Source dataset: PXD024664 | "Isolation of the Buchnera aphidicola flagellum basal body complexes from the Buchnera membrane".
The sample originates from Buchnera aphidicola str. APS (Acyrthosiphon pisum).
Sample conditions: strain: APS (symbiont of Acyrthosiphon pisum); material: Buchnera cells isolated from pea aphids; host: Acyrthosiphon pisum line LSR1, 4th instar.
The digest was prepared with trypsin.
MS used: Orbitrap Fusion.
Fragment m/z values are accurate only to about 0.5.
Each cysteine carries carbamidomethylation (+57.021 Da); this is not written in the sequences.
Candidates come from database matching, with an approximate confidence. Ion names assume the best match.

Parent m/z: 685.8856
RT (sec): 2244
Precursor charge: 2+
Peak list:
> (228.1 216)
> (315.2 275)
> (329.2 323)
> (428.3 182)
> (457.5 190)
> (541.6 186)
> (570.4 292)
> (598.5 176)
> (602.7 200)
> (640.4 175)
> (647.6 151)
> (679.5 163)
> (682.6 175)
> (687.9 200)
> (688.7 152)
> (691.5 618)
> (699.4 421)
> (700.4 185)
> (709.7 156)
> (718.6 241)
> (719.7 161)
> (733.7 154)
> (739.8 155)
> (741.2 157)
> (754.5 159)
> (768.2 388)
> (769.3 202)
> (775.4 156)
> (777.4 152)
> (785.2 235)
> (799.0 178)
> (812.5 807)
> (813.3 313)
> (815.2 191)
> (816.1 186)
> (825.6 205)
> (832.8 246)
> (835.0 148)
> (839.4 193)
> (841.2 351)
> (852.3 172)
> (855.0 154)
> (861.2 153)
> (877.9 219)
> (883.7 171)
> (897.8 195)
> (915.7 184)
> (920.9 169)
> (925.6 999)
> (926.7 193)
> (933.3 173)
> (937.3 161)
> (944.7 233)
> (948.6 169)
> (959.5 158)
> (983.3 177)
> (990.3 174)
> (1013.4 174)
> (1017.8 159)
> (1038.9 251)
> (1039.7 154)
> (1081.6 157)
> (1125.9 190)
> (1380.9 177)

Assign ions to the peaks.
b3-H2O = 228.1 | b4-H2O = 315.2 | y3 = 329.2 | b5-H2O = 428.3 | y5 = 570.4 | y6 = 699.4 | y6 iso1 = 700.4 | y7 = 812.5 | y7 iso1 = 813.3 | y8 = 925.6 | y8 iso1 = 926.7 | y10 = 1125.9

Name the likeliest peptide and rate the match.
SSASIILELQPGR (prob. 99%)

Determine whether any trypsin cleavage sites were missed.
Missed sites: 0.

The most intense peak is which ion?
The annotation at m/z 925.6 is y8, which stands for the last 8 residues (ILELQPGR), charge 1+.

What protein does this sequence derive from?
Flagellar M-ring protein (fliF, P57175), residues 175 to 187.